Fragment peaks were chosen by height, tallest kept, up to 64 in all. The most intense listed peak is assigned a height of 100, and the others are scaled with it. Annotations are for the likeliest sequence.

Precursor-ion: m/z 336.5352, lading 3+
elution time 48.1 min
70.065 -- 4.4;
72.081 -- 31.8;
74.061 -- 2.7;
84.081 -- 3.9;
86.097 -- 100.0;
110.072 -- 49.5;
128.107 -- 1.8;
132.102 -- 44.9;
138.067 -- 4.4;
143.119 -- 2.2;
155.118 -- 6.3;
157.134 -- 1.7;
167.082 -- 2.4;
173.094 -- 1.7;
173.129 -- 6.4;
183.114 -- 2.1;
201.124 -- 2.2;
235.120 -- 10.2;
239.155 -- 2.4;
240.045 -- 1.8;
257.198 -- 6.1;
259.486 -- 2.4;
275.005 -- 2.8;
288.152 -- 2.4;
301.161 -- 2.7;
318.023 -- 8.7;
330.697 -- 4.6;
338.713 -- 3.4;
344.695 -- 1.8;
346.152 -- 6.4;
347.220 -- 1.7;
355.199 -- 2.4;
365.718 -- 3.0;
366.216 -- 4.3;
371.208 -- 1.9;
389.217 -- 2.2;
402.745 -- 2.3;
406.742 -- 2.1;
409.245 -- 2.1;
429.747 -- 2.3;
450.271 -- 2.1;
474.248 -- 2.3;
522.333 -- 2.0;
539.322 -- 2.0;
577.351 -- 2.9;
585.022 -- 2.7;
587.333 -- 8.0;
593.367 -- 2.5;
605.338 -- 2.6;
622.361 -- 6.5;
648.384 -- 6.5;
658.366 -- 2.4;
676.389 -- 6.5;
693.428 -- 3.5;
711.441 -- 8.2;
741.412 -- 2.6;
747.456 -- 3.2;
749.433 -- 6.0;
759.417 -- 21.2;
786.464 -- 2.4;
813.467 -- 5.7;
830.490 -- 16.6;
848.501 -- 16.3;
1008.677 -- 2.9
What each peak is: 70.07 P immonium; 72.08 V immonium; 74.06 T immonium; 84.08 K-NH3 immonium; 86.10 L/I immonium; 110.07 H immonium; 132.10 y1+; 173.09 internal AT; 173.13 internal TV-CO; 183.11 internal TV-H2O; 201.12 internal TV; 235.12 b2+; 346.15 b3-H2O+; 355.20 internal PEK; 389.22 b7++; 429.75 b8-H2O++; 474.25 b4-H2O+; 539.32 internal PEKLA; 577.35 a5+; 587.33 b5-H2O+; 605.34 b5+; 648.38 a6+; 658.37 b6-H2O+; 676.39 b6+; 759.42 b7-H2O+
Plausible peptides: {"HPEKLATVL": "99%"}
Modified residues: none
Formula: C46H78N12O13
Theoretical neutral mass: 1006.5811 Da
Precursor mass error: +2.6 ppm
Intensity explained: 67%
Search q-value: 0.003
Precursor neutral mass: 1006.584 Da
Residues whose order the peaks leave open: H1-P2, E3-L5

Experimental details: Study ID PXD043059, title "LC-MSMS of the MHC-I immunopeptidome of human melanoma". The material is from Homo sapiens. Sample details: extract: MHC class I immunoprecipitated peptides. These peptides were analyzed without prior protease digestion. Measured on orbitrap.